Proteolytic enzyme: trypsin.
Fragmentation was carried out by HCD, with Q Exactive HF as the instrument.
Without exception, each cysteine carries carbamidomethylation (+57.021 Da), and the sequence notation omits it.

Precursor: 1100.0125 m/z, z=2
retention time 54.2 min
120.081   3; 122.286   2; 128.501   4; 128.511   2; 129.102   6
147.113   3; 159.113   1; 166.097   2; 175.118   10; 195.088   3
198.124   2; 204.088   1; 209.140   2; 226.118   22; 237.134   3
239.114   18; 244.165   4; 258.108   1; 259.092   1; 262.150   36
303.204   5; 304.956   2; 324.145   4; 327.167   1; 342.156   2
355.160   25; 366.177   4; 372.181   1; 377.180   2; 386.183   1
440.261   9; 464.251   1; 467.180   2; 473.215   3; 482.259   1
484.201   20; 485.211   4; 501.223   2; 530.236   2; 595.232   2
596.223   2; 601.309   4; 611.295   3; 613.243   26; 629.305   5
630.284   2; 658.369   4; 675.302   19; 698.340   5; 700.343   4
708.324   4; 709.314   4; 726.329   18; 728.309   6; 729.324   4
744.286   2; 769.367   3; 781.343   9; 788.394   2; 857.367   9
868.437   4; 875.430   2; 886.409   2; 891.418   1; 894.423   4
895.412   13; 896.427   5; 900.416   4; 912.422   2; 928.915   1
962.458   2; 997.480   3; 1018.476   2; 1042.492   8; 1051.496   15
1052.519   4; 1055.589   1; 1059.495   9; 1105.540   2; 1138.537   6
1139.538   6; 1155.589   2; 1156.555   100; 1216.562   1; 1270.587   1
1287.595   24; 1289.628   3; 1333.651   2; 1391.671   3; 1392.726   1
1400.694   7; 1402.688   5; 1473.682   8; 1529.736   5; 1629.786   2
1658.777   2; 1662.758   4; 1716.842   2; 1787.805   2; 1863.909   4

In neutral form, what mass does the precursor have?
Subtract 1.00728 from the m/z and multiply the result by 2: 2198.010 Da.

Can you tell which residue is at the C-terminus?
It is arginine (R).

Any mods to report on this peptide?
Yep: deamidation on N18.

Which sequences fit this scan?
{"SVPQEEEIMPPSSLPSNN(deam)SR": "near certain"}

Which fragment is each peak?
159.113: a2, 175.118: y1, 198.124: internal PQ-CO, 226.118: internal PQ, 258.108: internal QE, 259.092: internal EE, 262.150: y2, 355.160: internal PQE, 377.180: y3, 473.215: y4-H2O, 482.259: internal PPSSL, 484.201: internal PQEE, 501.223: internal EEEI, 613.243: internal PQEEE, 675.302: y6, 726.329: internal PQEEEI, 781.343: b7-H2O, 788.394: y7, 875.430: y8, 894.423: y16^2, 895.412: b8-NH3, 912.422: b8, 962.458: y9, 1042.492: y10-NH3, 1059.495: y10, 1138.537: y11-H2O, 1139.538: y11-NH3, 1156.555: y11, 1270.587: y12-NH3, 1287.595: y12, 1400.694: y13, 1529.736: y14, 1658.777: y15, 1787.805: y16